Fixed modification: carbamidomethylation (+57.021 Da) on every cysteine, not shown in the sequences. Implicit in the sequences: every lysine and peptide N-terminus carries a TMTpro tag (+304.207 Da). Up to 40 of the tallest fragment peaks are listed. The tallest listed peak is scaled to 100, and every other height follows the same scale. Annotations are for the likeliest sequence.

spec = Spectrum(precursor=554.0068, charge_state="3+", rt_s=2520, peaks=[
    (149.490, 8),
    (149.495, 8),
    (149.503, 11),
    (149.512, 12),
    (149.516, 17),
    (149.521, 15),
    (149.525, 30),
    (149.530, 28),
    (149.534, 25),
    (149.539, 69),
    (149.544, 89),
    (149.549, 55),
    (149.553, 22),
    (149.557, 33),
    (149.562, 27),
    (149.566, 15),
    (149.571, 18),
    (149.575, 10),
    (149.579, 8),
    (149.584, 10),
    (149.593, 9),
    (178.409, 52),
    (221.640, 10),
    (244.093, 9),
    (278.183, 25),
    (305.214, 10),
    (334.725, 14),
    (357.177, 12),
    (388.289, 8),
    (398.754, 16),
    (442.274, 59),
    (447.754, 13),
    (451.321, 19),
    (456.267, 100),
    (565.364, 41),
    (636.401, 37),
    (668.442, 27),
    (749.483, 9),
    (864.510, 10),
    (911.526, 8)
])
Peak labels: 221.640 = b1++; 278.183 = b2++; 305.214 = cleaved tag; 334.725 = b3++; 357.177 = int. LQD; 398.754 = b4++; 442.274 = b1; 447.754 = b5-NH3++; 451.321 = y1; 456.267 = b5++; 565.364 = y2; 636.401 = y3; 668.442 = b3; 749.483 = y4; 864.510 = y5; 911.526 = b5
Proposed sequence: HLLQDLANK
Probability: 99%
Other contenders: none
PTMs: only the fixed ones
Chemical formula: C62[13C]14H128N16[15N]4O20
Precursor error: +1.3 ppm
Taxon: Homo sapiens
Stretches of unproven order: none

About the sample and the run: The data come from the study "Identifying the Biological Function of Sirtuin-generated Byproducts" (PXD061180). Sampled organism(s): Homo sapiens. Sample conditions: strain: HCT116; material: cell lysate; extract: soluble fraction after 48-58 °C heat gradient; multiplexed treatments: water control, O-acetyl-ADP-ribose, ADP-ribose, nicotinamide, NAD, AMP (1 mM each). Enzyme used for proteolysis: trypsin. Which instrument and fragmentation? Orbitrap Fusion Lumos and HCD.